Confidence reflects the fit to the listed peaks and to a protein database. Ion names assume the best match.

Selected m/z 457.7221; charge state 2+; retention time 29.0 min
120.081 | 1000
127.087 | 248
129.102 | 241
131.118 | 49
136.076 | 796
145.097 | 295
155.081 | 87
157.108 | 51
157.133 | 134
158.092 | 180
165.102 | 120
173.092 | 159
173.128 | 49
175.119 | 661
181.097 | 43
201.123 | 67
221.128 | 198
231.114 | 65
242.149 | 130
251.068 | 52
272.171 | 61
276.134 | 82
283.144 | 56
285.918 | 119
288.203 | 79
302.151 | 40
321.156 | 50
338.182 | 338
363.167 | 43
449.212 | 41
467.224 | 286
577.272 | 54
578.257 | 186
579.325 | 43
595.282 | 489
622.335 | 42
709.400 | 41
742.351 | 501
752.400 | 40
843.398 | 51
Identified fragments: {"175.12": "y1 +R", "338.18": "y2 +Y", "467.22": "y3 +E", "595.28": "y4 +Q", "742.35": "y5 +F", "843.40": "y6 +T", "173.09": "b2 +AT", "157.11": "y1-H2O", "158.09": "y1-NH3", "321.16": "y2-NH3", "577.27": "y4-H2O", "578.26": "y4-NH3", "363.17": "y5-NH3^2", "155.08": "b2-H2O", "302.15": "b3-H2O", "145.10": "a2", "449.21": "prec-NH3^2", "276.13": "internal FQ", "120.08": "Imm-F", "136.08": "Imm-Y"}
ID: ATFQEYR
Chance of being right: 0.99
Close rivals: none found
Mods: none; Precursor mass error: +0.3 ppm; Intensity explained: 74%; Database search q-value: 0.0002; Stretches of unproven order: none

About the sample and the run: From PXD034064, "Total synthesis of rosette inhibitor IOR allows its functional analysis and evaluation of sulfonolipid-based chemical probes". Protease: trypsin.